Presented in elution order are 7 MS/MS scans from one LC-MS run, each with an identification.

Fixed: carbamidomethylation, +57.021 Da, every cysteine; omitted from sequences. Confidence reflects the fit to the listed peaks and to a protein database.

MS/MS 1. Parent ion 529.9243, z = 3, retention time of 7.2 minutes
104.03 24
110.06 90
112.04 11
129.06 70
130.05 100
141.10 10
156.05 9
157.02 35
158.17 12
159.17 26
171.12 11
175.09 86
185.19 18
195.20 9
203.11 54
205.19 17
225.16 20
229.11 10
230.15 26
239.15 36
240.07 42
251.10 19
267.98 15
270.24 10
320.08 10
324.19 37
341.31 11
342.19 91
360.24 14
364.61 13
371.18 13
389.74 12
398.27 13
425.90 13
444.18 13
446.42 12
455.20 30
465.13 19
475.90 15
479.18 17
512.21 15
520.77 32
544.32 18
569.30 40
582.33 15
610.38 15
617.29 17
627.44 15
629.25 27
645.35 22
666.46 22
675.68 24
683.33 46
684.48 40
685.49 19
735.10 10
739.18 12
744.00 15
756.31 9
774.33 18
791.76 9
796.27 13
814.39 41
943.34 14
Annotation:
104.03	imm(M)
110.06	imm(H)
159.17	imm(W)
175.09	a2+
203.11	b2+
205.19	y2+
230.15	b4++
324.19	y3-H2O+
342.19	y3+
444.18	b7-H2O++
455.20	y4+
569.30	y5+
629.25	y10++
645.35	b5+
683.33	y6+
744.00	y12++
774.33	b6+
814.39	y7+
943.34	y8+
Proposed peptide: TTQKWEMNNIHSV (99%)
Error: -0.0 ppm
Intensity explained: 45%
Residues whose order the peaks leave open: S12-V13

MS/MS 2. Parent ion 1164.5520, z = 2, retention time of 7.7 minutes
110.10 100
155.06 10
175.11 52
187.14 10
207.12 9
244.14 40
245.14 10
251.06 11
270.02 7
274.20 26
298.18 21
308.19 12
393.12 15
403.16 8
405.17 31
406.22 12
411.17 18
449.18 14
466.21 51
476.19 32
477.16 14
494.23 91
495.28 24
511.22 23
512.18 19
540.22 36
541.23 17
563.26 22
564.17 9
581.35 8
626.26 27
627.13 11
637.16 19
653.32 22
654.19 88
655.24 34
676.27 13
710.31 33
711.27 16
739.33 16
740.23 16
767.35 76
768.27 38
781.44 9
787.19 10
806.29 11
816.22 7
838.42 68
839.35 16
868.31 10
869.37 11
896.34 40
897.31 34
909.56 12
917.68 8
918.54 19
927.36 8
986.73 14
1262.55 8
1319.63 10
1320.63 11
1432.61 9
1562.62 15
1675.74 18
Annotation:
110.10	imm(H)
175.11	y1+
187.14	b2+
244.14	b3+
274.20	y2+
405.17	y3+
466.21	a5+
476.19	y4+ or b5-H2O+
494.23	b5+
495.28	b5+ isotope
563.26	y11++
626.26	a6+
654.19	b6+
655.24	b6+ isotope
710.31	y6+
711.27	y6+ isotope
739.33	a7+
767.35	y7+ or b7+
781.44	y15++ or b15++
838.42	y8+
839.35	y8+ isotope
868.31	a8+
896.34	b8+
986.73	y18++
1262.55	y12+
1319.63	y13+
1432.61	y14+
Proposed peptide: DAGLHCLELGHTGEAGPHAMVR (99%)
Error: -0.2 ppm
Intensity explained: 63%
Residues whose order the peaks leave open: D1-A2, L7-E8, T12-E14, A15-G16, P17-A19

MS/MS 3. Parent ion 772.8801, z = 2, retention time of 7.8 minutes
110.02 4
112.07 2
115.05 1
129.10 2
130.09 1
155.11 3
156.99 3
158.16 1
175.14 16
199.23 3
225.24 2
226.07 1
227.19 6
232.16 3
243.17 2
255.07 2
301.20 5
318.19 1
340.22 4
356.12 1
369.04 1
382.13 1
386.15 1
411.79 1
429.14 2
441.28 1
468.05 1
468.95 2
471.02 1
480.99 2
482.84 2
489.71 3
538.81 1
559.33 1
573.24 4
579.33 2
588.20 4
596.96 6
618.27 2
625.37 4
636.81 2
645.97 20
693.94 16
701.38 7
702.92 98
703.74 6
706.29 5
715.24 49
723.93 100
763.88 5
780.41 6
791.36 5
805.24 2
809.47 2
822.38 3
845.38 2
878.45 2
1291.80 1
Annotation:
175.14	y1+
225.24	b2+
232.16	y2+
340.22	b3+
573.24	y5+
618.27	b5+
701.38	y6+
763.88	precursor-H2O++
Proposed peptide: HSDMFLLKPEDGR (85%)
Error: +0.2 ppm
Intensity explained: 10%
Residues whose order the peaks leave open: H1-S2, M4-F5, P9-D11

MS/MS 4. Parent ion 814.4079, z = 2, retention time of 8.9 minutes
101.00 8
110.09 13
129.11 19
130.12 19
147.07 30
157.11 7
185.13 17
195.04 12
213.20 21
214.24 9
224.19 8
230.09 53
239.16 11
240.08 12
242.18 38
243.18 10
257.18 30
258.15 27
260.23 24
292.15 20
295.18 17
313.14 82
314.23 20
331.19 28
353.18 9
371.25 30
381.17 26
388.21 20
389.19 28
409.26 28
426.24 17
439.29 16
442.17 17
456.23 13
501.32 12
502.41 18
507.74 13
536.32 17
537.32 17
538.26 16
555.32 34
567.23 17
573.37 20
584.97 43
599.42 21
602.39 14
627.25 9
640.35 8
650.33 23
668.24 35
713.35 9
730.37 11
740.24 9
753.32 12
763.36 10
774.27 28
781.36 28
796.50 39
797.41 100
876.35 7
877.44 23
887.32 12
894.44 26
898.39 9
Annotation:
110.09	imm(H)
129.11	y1-H2O+
147.07	y1+
230.09	b2+
257.18	y2-H2O+
313.14	b3-H2O+
331.19	b3+
371.25	y3-NH3+
388.21	y3+
439.29	y7++
442.17	b4-H2O+
501.32	y4+
507.74	y8++
536.32	y9++
584.97	y10++
602.39	y5+
730.37	y6+
877.44	y7+
898.39	b8+
Proposed peptide: DNTEPGHFQTLLQK (99%)
Error: +0.7 ppm
Intensity explained: 35%
Residues whose order the peaks leave open: D1-N2, L12-Q13

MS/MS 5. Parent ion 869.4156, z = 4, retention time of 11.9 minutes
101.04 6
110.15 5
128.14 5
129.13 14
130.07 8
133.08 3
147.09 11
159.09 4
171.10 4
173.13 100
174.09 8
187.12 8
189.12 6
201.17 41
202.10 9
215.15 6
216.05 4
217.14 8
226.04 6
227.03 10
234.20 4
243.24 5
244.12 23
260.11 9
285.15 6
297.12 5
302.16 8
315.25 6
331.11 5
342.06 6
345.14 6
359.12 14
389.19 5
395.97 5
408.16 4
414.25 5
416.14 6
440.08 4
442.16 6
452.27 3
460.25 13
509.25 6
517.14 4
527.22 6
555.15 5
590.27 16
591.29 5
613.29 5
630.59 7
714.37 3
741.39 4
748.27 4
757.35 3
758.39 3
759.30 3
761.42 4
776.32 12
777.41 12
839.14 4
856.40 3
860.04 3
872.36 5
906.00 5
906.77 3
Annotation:
110.15	imm(H)
129.13	y1-H2O+
147.09	y1+
159.09	imm(W)
173.13	a2+
201.17	b2+
260.11	y2+
302.16	b3+
527.22	b5-H2O+
590.27	y5+
591.29	y5+ isotope
758.39	y6-H2O+
776.32	y6+
Proposed peptide: SLTDQDVNSLAAQHFESQQDLENKWSNELK (90%)
Error: -0.1 ppm
Intensity explained: 43%
Residues whose order the peaks leave open: S1-L2, D4-K24, S26-E28

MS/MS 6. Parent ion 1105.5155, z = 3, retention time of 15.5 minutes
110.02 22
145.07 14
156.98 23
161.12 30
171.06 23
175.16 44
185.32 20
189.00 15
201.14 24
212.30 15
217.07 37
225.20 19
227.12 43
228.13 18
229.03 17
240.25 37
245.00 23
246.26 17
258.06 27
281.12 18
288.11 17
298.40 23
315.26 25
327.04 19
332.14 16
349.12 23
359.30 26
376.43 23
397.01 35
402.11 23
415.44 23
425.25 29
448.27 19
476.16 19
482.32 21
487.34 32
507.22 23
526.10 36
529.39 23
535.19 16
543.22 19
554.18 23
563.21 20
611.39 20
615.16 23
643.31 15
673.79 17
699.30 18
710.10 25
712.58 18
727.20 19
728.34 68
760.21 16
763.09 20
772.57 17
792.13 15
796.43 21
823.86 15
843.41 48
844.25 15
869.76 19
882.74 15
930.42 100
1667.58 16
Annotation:
110.02	imm(H)
161.12	a2+
171.06	b2-H2O+
175.16	y1+
189.00	b2+
258.06	b3-H2O+
288.11	y2+
315.26	b4-H2O+
359.30	y3+
402.11	b5-H2O+
487.34	y4+
507.22	a6+
535.19	b6+
615.16	y5+
728.34	y6+
843.41	y7+
844.25	y7+ isotope
930.42	y8+
Proposed peptide: TSSGSDTDIYSFHSATEQEDLLSDIQQAIR (90%)
Error: +0.7 ppm
Intensity explained: 37%
Residues whose order the peaks leave open: T1-S2, S3-D6, T7-L22

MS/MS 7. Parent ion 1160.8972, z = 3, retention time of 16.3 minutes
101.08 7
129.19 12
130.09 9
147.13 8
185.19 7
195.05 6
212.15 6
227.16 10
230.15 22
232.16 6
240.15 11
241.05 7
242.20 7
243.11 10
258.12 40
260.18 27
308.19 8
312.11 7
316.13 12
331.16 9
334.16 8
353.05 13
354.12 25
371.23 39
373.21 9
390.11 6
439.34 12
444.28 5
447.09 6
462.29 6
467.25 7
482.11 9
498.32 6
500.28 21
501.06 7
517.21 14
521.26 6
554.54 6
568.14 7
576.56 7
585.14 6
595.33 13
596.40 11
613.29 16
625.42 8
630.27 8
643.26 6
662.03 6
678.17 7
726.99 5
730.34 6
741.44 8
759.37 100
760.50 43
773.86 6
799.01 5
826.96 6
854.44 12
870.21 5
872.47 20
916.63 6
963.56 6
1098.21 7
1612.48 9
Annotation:
101.08	a1+
147.13	y1+
230.15	a2+
240.15	b2-H2O+
243.11	y2-NH3+ or b4++
258.12	b2+
260.18	y2+
354.12	b3-NH3+
371.23	b3+
444.28	y4-H2O+
462.29	y4+
467.25	b4-NH3+
595.33	b5-H2O+
613.29	b5+
630.27	b11++ or y11++
741.44	y7-H2O+ or y19+++
759.37	y7+
760.50	y7+ isotope
854.44	b7-H2O+ or y8-H2O+
872.47	y8+
1612.48	y28++
Proposed peptide: QELIECVANSDEQLGEM(ox)FLEEKIPSISDLK (90%)
Error: +0.3 ppm
Intensity explained: 56%
Residues whose order the peaks leave open: Q1-E2, I4-E5, C6-K22, P24-I26, S27-D28

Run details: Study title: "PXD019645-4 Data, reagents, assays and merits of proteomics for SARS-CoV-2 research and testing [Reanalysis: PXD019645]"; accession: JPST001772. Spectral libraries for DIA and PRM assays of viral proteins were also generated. Cell lysates digested, fractionated, analysed by LC-MS/MS on an Orbitrap Fusion Lumos. enzyme=trypsin. Acquisition instrument: Orbitrap Fusion Lumos. Fragments were measured at unit resolution, so match them within 0.5 m/z.